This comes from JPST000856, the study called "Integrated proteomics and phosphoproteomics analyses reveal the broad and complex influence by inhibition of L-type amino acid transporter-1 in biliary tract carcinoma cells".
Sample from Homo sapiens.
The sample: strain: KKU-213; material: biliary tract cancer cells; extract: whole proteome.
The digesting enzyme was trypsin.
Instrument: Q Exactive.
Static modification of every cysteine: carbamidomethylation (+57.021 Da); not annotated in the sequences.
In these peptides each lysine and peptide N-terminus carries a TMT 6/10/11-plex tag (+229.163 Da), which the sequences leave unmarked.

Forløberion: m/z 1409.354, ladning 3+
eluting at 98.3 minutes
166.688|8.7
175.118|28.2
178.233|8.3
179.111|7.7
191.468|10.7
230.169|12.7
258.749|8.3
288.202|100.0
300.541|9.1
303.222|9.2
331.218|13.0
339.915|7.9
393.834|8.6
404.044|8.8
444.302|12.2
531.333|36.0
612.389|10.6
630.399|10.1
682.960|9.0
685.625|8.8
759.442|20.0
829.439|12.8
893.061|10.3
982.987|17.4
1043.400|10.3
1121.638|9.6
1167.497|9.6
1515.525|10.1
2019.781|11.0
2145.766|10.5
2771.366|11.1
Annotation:
y1 +R	175.118
y2 +L	288.202
y7	829.439
y17++	982.987
b1 +T	331.218
b2 +L	444.302
b3 +S	531.333
b4 +V	630.399
b5 +E	759.442
b4-H2O	612.389
a1	303.222
intact tag	230.169
Plausible peptides:
1) TLSVEPSQQLDTASTEETDPETSQPEPNRPSELDLR (fairly high, 90%)
Modifications: only the fixed ones
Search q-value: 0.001
Protein: Gem-associated protein 5 (GEMIN5, Q8TEQ6)
Location: 1309-1344
Taxon: Homo sapiens